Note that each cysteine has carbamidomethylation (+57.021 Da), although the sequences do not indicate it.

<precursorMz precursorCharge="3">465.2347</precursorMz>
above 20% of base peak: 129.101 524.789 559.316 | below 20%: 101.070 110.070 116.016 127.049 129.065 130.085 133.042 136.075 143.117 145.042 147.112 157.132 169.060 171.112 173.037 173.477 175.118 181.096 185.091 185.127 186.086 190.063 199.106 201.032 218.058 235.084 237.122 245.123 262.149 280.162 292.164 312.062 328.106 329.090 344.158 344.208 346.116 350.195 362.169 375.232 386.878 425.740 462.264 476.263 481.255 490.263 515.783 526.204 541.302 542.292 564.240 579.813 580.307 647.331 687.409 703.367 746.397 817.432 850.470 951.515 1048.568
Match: CGQPTYKPSISR
Assignment confidence: near certain
Modified residues: only the fixed ones | Formula: C59H96N18O19S | Precursor mass error: +0.2 ppm | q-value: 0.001 | Taxon: Labeo rohita | Observed mass: 1392.682 Da | Cleavage: one end was not made by the enzyme
Ion assignments: 559.316 [y(5)], 524.789 [y(9)^2+], 346.116 [b(3)], 218.058 [b(2)], 136.075 [Y immonium], 850.470 [y(7)], 687.409 [y(6)], 462.264 [y(4)], 280.162 [y(5)^2+], 133.042 [a(1)], 292.164 [YK internal], 951.515 [y(8)], 580.307 [y(10)-NH3^2+], 175.118 [y(1)], 181.096 [PT-H2O internal], 101.070 [Q immonium], 199.106 [PT internal], 171.112 [PT-CO internal], 1048.568 [y(9)], 329.090 [b(3)-NH3], 344.158 [PTY-H2O internal], 476.263 [y(8)^2+], 579.813 [y(10)-H2O^2+], 344.208 [y(6)^2+], 190.063 [a(2)], 186.086 [GQ internal], 542.292 [y(5)-NH3], 375.232 [y(3)], 490.263 [PTYK internal], 541.302 [y(5)-H2O], 526.204 [b(5)-H2O], 185.091 [PS internal], 350.195 [y(9)^3+], 328.106 [b(3)-H2O], 362.169 [PTY internal], 262.149 [y(2)], 515.783 [y(9)-H2O^2+], 425.740 [y(7)^2+], 245.123 [y(2)-NH3]

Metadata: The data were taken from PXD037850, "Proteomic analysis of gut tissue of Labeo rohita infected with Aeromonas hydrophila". The sample originates from Labeo rohita. Sample details: material: intestine tissue; treatment: vehicle (PBS injection); time: 48 hours post infection. Digestion protease: trypsin. Acquisition details: instrument Orbitrap Fusion, fragmentation HCD.